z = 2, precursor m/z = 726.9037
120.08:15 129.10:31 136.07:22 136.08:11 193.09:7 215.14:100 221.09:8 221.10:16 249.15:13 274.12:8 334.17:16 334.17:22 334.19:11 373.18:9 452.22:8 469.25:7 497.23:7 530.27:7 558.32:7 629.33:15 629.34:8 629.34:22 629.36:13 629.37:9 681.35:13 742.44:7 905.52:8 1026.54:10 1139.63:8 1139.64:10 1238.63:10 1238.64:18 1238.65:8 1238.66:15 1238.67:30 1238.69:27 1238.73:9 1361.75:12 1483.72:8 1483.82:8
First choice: GYLYIAGKCGLVPV (very high)
Mods: none; Calculated monoisotopic mass: 1451.7847 Da; Error: +5.6 ppm; Explained intensity: 38%; From protein: Serotransferrin (TF, Q29443); Species: Bos taurus; Neutral mass: 1451.793 Da; Order not fixed by the main ion series: G1-Y2, I5-A6, G7-G10, P13-V14
Matched peaks: y2 = 215.14, b2 = 221.09, b3 = 334.17, b4 = 497.23, b6 = 681.35, b10 = 1026.54, b11 = 1139.63, b12 = 1238.66, a2 = 193.09, a4 = 469.25, internal-CGL = 274.12, imm. Y = 136.07

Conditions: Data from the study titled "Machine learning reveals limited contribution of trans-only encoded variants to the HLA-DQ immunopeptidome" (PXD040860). The specimen is from Homo sapiens. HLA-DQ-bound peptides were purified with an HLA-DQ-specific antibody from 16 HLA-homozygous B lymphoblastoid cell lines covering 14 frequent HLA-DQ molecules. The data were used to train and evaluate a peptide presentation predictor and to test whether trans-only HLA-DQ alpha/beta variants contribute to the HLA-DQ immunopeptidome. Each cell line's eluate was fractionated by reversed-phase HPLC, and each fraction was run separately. HLA-DQ affinity purification with SPVL3 antibody from cell pellets, acid elution, offline C18 RP-HPLC fractionation at pH 2 (2-min fractions), with iRT peptides added; nanoLC C18 gradient, TripleTOF 5600, positive mode IDA with CID. The sample: run type: fraction series; strain: IHW09090; material: HLA-homozygous B lymphoblastoid cells; medium: RPMI with 15% fetal bovine serum and sodium pyruvate; extract: HLA-DQ-bound peptides (SPVL3 antibody affinity eluate); fraction: RP-HPLC fraction 25. No protease was added before measurement. These spectra were measured on TripleTOF 5600.